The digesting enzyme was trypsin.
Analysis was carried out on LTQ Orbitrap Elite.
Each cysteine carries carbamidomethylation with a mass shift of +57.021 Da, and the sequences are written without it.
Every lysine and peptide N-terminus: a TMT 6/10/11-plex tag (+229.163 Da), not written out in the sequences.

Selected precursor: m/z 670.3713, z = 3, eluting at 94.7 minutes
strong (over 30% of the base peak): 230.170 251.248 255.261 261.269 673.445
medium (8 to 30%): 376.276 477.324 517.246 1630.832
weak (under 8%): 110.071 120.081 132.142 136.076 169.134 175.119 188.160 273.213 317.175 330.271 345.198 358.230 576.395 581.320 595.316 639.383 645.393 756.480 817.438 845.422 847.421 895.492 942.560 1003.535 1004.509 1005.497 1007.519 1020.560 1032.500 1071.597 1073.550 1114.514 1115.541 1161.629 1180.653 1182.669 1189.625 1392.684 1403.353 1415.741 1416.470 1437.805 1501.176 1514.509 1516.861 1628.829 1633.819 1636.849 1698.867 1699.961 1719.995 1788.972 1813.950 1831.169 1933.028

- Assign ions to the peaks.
  tag ion = 230.170, b1 = 345.198, y1 = 376.276, y2 = 477.324, b3 = 517.246, y3 = 576.395, b6++ = 595.316, y4 = 673.445, y5-CH4SO = 756.480, y6-CH4SO = 942.560, y7-CH4SO = 1071.597, a6 = 1161.629, b6 = 1189.625, b10 = 1633.819

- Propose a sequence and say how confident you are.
  DGDKEWM[Oxidation]PVTK (confidence 0.99)